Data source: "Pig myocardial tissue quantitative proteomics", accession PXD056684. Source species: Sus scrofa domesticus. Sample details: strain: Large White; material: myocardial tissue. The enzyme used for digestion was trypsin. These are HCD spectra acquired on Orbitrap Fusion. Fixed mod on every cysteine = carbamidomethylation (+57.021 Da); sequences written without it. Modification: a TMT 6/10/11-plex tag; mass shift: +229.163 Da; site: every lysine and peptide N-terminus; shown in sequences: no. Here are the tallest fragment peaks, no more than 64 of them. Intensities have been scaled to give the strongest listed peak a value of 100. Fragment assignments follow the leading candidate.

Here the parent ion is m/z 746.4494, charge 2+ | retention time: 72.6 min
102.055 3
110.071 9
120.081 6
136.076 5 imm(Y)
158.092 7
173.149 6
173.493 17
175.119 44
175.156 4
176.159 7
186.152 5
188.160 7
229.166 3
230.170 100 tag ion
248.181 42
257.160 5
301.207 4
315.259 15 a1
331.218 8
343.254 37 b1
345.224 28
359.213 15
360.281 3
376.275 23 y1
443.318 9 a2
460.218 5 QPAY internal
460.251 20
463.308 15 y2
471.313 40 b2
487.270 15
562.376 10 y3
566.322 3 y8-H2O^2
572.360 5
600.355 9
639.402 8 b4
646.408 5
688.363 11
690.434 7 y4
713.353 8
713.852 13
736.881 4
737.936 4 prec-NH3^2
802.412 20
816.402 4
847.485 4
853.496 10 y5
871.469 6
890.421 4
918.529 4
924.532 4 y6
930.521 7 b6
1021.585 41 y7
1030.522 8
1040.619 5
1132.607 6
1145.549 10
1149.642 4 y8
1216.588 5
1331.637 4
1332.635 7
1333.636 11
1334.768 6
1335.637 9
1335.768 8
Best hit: LQPAYQVSK (prob. 99%)
Mods: only the fixed ones; Matched intensity: 45%; Precursor neutral mass: 1490.884 Da
Probable second peptide in the scan: EQISDIDDAVR (2+), giving 175.12 y1 | 345.22 y3 | 460.25 y4 | 487.27 b2 | 600.36 b3 | 688.36 y6 | 802.41 b5 | 890.42 y8 | 1030.52 b7 | 1145.55 b8 | 1216.59 b9